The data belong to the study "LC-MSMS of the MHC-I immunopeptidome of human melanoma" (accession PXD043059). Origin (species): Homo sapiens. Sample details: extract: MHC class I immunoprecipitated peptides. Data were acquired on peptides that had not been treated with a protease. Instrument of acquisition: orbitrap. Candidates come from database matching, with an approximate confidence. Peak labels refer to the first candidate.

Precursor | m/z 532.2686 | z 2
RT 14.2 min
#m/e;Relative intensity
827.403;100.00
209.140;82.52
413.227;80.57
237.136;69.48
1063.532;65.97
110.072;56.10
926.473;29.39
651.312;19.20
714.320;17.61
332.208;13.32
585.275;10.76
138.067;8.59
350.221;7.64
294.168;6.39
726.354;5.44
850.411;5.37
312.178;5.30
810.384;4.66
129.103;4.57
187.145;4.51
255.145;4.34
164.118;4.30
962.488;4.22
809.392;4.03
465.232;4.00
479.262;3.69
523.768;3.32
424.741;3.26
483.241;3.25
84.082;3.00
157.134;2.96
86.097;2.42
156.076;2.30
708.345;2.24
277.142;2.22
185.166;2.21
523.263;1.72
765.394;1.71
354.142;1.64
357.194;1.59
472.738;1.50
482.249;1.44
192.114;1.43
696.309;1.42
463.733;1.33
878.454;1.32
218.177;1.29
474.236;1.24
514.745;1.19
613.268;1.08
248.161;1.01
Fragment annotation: 413.23 -> y3; 585.28 -> y5; 714.32 -> y6; 827.40 -> y7; 926.47 -> y8; 463.73 -> y8(2+); 237.14 -> b2; 350.22 -> b3; 479.26 -> b4; 651.31 -> b6; 472.74 -> b8(2+); 696.31 -> y6-H2O; 809.39 -> y7-H2O; 810.38 -> y7-NH3; 332.21 -> b3-H2O; 209.14 -> a2; 523.26 -> parent-H2O(2+); 1063.53 -> parent; 294.17 -> int(HR); 86.10 -> imm(L/I); 110.07 -> imm(H)
Peptide: HVIEGDHRT (prob. 99%)
PTMs: none; Calculated monoisotopic mass: 1062.5207 Da; Precursor error: +1.9 ppm; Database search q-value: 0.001; Measured neutral mass: 1062.523 Da; Stretches of unproven order: G5-D6, H7-R8